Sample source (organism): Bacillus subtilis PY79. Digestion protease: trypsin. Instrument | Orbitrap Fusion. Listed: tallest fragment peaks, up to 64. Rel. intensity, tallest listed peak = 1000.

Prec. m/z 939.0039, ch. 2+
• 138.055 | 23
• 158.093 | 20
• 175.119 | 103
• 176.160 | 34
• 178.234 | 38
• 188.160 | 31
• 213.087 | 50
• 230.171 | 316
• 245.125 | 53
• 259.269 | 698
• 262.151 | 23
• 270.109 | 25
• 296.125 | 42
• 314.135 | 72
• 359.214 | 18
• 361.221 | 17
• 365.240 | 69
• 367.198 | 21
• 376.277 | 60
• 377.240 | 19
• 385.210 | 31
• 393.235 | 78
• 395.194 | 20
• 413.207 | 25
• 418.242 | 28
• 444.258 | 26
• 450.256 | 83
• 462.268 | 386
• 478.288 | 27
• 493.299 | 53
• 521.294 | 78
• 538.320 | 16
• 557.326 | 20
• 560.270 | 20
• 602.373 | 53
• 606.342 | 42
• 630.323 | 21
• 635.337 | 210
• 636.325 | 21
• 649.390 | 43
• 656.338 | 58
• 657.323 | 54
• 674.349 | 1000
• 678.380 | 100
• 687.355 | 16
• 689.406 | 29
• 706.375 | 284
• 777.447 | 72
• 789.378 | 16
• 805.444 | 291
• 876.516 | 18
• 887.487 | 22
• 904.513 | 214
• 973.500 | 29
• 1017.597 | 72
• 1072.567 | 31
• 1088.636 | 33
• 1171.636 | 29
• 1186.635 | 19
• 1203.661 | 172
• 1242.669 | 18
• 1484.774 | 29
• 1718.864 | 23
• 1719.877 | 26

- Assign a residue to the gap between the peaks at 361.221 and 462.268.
  The distance between the peaks is 101.047, which fits the residue mass of threonine (T), 101.048.

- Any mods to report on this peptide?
  Yes, record a TMT 6/10/11-plex tag on the N-terminus.

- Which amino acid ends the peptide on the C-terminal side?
  Arginine [R].

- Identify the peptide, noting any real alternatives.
  1. [+229.1629]-YGANAVVIADPDTVSR, secure, 99%

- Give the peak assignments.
  y1 (175.119) | y2 (262.151) | y3 (361.221) | y4 (462.268) | y6 (674.349) | y7 (789.378) | y9 (973.500) | y10 (1072.567) | y11 (1171.636) | y12 (1242.669) | y15 (1484.774) | b1 (393.235) | b2 (450.256) | b3 (521.294) | b4 (635.337) | b5 (706.375) | b6 (805.444) | b7 (904.513) | b8 (1017.597) | b9 (1088.636) | b10 (1203.661) | y1-NH3 (158.093) | y2-NH3 (245.125) | y4-H2O (444.258) | y5-NH3 (560.270) | y6-H2O (656.338) | y6-NH3 (657.323) | b7-NH3 (887.487) | b10-NH3 (1186.635) | a1 (365.240) | a3 (493.299) | a5 (678.380) | a6 (777.447) | a7 (876.516) | internal DP (213.087) | internal PDT-H2O (296.125) | internal PDT (314.135) | internal PDTV (413.207) | whole tag (230.171)